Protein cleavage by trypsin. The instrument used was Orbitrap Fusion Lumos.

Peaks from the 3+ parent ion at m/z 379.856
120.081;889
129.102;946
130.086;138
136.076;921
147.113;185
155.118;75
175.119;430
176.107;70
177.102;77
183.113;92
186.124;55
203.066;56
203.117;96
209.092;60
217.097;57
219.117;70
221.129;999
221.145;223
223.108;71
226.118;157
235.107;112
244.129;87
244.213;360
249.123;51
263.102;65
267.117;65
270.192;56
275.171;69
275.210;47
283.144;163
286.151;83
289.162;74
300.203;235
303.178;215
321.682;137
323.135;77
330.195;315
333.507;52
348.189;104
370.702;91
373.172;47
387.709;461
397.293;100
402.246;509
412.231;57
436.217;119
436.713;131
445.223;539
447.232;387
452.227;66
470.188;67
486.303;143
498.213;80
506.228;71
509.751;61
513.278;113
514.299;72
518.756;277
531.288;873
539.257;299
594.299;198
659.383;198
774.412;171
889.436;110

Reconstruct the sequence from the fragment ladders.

The precursor at m/z 379.856 with charge 3+ has a neutral mass of 1136.546 Da.

y ladder from the C-terminus, baseline water + proton = 19.018:
y1 175.119: +156.101 = R
y2 303.178: +128.059 = Q
y3 402.246: +99.068 = V
y4 531.288: +129.042 = E
y5 659.383: +128.095 = K
y6 774.412: +115.029 = D
y7 889.436: +115.024 = D
Gap between the last y ion and the whole peptide (MH+): 248.12 = a gap that may be F + T (this step gives no order)

Result: {248.12}DDKEVQR, incomplete where a mass is shown.

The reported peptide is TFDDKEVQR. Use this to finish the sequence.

248.12: TF, 248.116 by calculation
Its calculated mass is 1136.546 Da, and the precursor gives 1136.546.

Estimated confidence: 0.99
Identified fragments: 120.081 imm. F, 175.119 y1, 221.129 a2, 235.107 int FD-CO, 244.129 int DK, 249.123 b2, 263.102 int FD, 286.151 y2-NH3, 303.178 y2, 321.682 y5-NH3++, 330.195 y5++, 373.172 int DKE, 387.709 y6++, 402.246 y3, 436.217 y7-H2O++, 436.713 y7-NH3++, 445.223 y7++, 509.751 y8-H2O++, 513.278 y4-H2O, 518.756 y8++, 531.288 y4, 659.383 y5, 774.412 y6, 889.436 y7